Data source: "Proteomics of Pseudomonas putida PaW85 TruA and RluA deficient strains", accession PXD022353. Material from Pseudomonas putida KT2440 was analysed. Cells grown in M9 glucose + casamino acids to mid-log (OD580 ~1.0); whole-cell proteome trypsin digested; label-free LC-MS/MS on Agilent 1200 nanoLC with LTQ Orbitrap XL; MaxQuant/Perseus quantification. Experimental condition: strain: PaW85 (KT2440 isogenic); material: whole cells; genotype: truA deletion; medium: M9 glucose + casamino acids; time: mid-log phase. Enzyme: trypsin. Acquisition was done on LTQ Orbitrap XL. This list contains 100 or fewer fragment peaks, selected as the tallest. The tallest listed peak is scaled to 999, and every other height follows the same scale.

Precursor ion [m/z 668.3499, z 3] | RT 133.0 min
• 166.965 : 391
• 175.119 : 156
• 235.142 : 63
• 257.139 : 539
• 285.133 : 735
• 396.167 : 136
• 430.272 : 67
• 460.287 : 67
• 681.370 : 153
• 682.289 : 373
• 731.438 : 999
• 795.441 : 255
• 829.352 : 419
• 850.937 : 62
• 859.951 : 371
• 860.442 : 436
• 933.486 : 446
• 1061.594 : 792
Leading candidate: HFEGPNFISDKGTIVVSR
Chance of being right: 99%
Modifications: none; Calculated monoisotopic mass: 2002.0272 Da; Mass error: +0.3 ppm; Matched intensity: 84%; Bond coverage: 10 of 17; Protein: Holocytochrome c synthetase (ccmF, Q88EY0); Species: Pseudomonas putida; Observed mass: 2002.028 Da; Stretches of unproven order: G4-N6, S9-D10, G12-I14, V15-S17
Marked peaks:
- 175.119: y1
- 257.139: a2
- 285.133: b2
- 396.167: b3-H2O
- 430.272: y8²⁺
- 460.287: y4
- 682.289: b6
- 731.438: y7
- 795.441: y15²⁺
- 829.352: b7
- 850.937: y16-H2O²⁺
- 859.951: y16²⁺
- 933.486: y17²⁺
- 1061.594: y10